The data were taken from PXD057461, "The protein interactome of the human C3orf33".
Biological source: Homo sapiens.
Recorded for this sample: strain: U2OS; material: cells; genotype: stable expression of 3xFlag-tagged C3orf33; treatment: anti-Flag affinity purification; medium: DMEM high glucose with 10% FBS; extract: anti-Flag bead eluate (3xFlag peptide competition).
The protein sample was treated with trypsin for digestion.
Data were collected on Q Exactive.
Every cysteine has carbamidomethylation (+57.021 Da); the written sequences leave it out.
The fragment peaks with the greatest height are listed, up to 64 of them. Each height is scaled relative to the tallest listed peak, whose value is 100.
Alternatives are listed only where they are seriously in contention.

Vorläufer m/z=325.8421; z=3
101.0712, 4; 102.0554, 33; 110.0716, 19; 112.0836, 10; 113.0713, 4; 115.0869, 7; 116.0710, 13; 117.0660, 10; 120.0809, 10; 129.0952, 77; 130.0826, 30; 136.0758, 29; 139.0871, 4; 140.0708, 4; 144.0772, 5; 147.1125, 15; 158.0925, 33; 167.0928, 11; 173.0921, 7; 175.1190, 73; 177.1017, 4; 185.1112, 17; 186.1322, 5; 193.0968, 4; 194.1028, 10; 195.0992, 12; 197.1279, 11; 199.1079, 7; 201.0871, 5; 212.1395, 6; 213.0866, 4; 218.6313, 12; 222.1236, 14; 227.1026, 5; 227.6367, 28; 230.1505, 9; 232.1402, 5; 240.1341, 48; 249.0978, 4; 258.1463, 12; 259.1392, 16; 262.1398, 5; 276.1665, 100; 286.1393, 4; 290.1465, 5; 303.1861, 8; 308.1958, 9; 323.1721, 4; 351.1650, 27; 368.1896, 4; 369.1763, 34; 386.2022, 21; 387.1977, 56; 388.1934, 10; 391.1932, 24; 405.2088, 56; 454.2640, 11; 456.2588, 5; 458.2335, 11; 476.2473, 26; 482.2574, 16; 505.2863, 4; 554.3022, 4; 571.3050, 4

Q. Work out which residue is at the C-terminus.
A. Arginine, written R.

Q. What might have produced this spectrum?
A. {"EKEIAETR": "98%"}

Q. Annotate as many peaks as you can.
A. 102.0554 = a1, 158.0925 = y1-NH3, 173.0921 = AE-CO internal, 175.1190 = y1, 194.1028 = y3-H2O++, 201.0871 = AE internal, 230.1505 = a2, 240.1341 = b2-H2O, 258.1463 = b2, 259.1392 = y2-NH3, 276.1665 = y2, 369.1763 = b3-H2O, 387.1977 = y3-H2O, 405.2088 = y3, 458.2335 = y4-H2O, 476.2473 = y4, 482.2574 = b4-H2O, 571.3050 = b5

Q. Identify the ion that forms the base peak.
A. The ion at m/z 276.1665 is y2, corresponding to the last 2 residues (TR), charge 1+.

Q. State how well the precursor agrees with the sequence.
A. Using the theoretical m/z of 325.8417, one obtains an error of +1.2 ppm.

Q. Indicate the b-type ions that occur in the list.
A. b2 and b5.

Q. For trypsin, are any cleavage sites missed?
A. 1 missed, following K2.